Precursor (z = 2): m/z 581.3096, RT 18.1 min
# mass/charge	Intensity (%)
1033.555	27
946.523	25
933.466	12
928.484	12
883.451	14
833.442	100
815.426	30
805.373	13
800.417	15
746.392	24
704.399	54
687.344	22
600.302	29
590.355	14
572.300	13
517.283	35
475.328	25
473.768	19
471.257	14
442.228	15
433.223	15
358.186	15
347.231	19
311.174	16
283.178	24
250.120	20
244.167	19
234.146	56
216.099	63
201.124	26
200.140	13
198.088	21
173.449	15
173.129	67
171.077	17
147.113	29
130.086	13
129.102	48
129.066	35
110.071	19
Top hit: GASLENDKISK
Match confidence: 99%
Alternatives: none
Molecular formula: C48H84N14O19
Theoretical neutral mass: 1160.6037 Da
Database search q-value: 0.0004
Observed mass: 1160.605 Da
Order not shown by the fragments: G1-A2
Assignments:
129.066 → b2
129.102 → y1-H2O
130.086 → y1-NH3
147.113 → y1
173.129 → SL-CO internal
198.088 → b3-H2O
201.124 → SL internal
216.099 → b3
234.146 → y2
311.174 → b4-H2O
347.231 → y3
471.257 → NDKI internal
473.768 → y8²⁺
475.328 → y4
517.283 → y9²⁺
572.300 → p-H2O²⁺
590.355 → y5
704.399 → y6
815.426 → y7-H2O
833.442 → y7
928.484 → b9
946.523 → y8
1033.555 → y9

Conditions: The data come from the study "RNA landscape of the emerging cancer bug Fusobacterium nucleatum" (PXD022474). The origin of the sample is Fusobacterium nucleatum subsp. nucleatum ATCC 23726. Experimental condition: strain: ATCC 23726. Protein cleavage by trypsin. How were the spectra acquired? On Orbitrap Fusion, using HCD.